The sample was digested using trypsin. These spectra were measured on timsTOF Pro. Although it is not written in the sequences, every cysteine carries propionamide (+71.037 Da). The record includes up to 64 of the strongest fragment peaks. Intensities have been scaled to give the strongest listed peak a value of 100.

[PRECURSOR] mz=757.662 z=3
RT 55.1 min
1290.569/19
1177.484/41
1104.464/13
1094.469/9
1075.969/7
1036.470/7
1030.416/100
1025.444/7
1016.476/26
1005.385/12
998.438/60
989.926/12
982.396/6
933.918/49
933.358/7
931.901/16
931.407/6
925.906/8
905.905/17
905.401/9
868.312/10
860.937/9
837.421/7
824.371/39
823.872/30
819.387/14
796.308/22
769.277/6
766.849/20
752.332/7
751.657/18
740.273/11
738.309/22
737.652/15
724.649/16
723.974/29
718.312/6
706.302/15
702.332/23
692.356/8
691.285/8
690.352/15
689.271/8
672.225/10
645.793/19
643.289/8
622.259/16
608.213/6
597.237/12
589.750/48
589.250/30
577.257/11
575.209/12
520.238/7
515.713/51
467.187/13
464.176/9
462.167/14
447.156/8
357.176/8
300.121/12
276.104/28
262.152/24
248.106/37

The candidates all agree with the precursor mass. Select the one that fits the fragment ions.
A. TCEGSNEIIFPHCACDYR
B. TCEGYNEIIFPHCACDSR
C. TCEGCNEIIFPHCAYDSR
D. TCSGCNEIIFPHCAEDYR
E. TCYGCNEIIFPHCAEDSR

Option B.

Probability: 99%
Marked peaks: {"a2": 248.106, "y2": 262.152, "b2": 276.104, "int(NEI)": 357.176, "b4": 462.167, "int(EGYN)": 464.176, "y7(2+)": 467.187, "y8(2+)": 515.713, "int(YNEI)": 520.238, "y9(2+)": 589.250, "y5": 622.259, "y10(2+)": 645.793, "y11(2+)": 702.332, "y17(3+)": 723.974, "parent-H2O(3+)": 751.657, "y12(2+)": 766.849, "int(PHCACD)": 769.277, "y6": 796.308, "y13(2+)": 823.872, "y13(2+) iso1": 824.371, "b7": 868.312, "y14(2+)": 905.401, "y14(2+) iso1": 905.905, "y7": 933.358, "y15(2+)": 933.918, "y16-NH3(2+)": 989.926, "y16(2+)": 998.438, "y8": 1030.416, "b9": 1094.469, "y9": 1177.484, "y10": 1290.569}